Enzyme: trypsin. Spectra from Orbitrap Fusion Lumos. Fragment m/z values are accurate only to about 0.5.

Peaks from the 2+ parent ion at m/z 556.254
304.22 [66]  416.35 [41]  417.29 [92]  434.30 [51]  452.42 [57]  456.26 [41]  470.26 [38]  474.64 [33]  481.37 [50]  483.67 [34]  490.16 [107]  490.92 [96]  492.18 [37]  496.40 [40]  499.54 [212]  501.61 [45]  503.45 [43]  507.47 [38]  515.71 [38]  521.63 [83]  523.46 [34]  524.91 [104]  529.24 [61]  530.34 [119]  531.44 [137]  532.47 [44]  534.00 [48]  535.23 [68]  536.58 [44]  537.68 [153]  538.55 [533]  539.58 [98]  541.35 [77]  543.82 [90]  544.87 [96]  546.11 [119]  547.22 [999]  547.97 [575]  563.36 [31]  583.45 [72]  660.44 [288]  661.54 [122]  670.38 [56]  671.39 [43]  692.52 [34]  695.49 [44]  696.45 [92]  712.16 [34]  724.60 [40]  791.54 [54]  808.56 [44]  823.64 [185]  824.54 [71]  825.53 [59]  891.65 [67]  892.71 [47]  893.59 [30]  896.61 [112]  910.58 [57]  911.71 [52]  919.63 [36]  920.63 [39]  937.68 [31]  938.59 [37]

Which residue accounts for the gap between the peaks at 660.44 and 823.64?
That is a gap of 163.20, so it matches tyrosine (Y) (residue mass 163.06).

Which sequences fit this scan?
GGSSYENLER
Est. probability: 99%

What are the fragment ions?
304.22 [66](y2)  416.35 [41](?)  417.29 [92](y3)  434.30 [51](b5-H2O)  452.42 [57](b5)  456.26 [41](?)  470.26 [38](?)  474.64 [33](?)  481.37 [50](?)  483.67 [34](?)  490.16 [107](?)  490.92 [96](?)  492.18 [37](?)  496.40 [40](?)  499.54 [212](y8(2+))  501.61 [45](?)  503.45 [43](?)  507.47 [38](?)  515.71 [38](?)  521.63 [83](?)  523.46 [34](?)  524.91 [104](?)  529.24 [61](?)  530.34 [119](?)  531.44 [137](y4)  532.47 [44](y4 M+1)  534.00 [48](?)  535.23 [68](?)  536.58 [44](?)  537.68 [153](?)  538.55 [533](?)  539.58 [98](?)  541.35 [77](?)  543.82 [90](?)  544.87 [96](?)  546.11 [119](?)  547.22 [999](precursor-H2O(2+))  547.97 [575](?)  563.36 [31](b6-H2O)  583.45 [72](?)  660.44 [288](y5)  661.54 [122](y5 M+1)  670.38 [56](?)  671.39 [43](?)  692.52 [34](?)  695.49 [44](b7)  696.45 [92](?)  712.16 [34](?)  724.60 [40](?)  791.54 [54](?)  808.56 [44](b8)  823.64 [185](y6)  824.54 [71](y6 M+1)  825.53 [59](?)  891.65 [67](?)  892.71 [47](?)  893.59 [30](?)  896.61 [112](?)  910.58 [57](y7)  911.71 [52](?)  919.63 [36](b9-H2O)  920.63 [39](?)  937.68 [31](?)  938.59 [37](?)

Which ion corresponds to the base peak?
It is precursor-H2O(2+) at m/z 547.22: the whole peptide after loss of water.

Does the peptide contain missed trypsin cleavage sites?
Count: 0.

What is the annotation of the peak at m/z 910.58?
Peak m/z 910.58 -> y7: the last 7 residues (SYENLER), charge 1+.

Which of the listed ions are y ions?
y2, y3, y4, y5, y6, y7 and y8.